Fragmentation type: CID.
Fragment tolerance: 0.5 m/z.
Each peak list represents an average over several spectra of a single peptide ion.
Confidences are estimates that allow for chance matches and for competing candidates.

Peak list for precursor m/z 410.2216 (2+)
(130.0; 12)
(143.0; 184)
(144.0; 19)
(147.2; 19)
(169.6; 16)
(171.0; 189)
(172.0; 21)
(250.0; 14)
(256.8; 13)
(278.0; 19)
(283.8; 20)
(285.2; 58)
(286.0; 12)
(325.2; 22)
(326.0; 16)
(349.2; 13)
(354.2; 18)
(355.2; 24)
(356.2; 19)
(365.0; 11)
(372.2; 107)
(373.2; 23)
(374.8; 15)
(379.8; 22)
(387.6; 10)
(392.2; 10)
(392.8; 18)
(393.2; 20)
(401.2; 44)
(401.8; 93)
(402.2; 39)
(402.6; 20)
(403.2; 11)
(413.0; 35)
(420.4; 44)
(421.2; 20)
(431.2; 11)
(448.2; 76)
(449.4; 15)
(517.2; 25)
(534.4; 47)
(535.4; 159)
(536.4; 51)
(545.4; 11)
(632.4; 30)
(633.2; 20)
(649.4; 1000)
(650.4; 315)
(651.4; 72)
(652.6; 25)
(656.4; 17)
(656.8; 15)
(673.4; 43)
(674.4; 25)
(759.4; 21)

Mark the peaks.
* 143.0 = a2
* 171.0 = b2
* 285.2 = b3
* 325.2 = y5^2+
* 355.2 = y3-17
* 372.2 = y3
* 373.2 = y3 13C
* 448.2 = b4
* 449.4 = b4 13C
* 535.4 = y4
* 536.4 = y4 13C
* 632.4 = y5-17
* 649.4 = y5
* 650.4 = y5 13C
* 673.4 = b6
* 674.4 = b6 13C

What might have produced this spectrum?
AVNYPQK (0.99)

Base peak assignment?
m/z 649.4 is y5: the last 5 residues (NYPQK), charge 1+.